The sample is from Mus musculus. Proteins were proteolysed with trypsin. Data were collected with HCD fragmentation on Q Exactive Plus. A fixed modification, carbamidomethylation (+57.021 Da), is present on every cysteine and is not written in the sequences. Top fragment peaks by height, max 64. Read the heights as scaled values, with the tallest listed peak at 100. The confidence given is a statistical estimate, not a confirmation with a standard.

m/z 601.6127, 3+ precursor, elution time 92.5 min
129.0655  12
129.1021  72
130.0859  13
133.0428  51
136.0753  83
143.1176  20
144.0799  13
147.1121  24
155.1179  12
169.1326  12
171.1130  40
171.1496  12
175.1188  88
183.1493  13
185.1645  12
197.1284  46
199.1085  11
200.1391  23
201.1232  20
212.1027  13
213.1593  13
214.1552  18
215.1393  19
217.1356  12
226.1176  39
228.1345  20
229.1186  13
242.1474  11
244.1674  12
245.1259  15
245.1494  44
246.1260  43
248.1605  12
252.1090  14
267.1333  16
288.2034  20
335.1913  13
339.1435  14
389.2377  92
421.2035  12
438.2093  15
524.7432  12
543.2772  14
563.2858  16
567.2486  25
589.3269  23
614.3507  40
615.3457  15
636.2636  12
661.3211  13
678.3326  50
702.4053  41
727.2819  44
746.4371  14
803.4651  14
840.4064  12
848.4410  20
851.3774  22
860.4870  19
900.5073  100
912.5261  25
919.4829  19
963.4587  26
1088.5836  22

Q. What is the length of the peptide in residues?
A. Number of residues: 16.

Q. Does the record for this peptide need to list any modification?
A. No, none to report.

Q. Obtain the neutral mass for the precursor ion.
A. M = (m/z − 1.00728) × 3 = 1801.816 Da.

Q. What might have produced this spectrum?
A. HNSVECLDGLDDISTK [firm]

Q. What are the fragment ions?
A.
- y1, 147.1121
- y2, 248.1605
- y3, 335.1913
- y6, 678.3326
- y8, 848.4410
- y9, 963.4587
- b2, 252.1090
- b3, 339.1435
- b4, 438.2093
- b5, 567.2486
- b6, 727.2819
- y1-18, 129.1021
- y1-17, 130.0859
- imm C(cam), 133.0428

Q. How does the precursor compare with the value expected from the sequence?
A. The error is +0.6 ppm, given a calculated m/z of 601.6124.

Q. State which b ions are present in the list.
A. b2, b3, b4, b5 and b6.

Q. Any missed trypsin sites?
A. None present.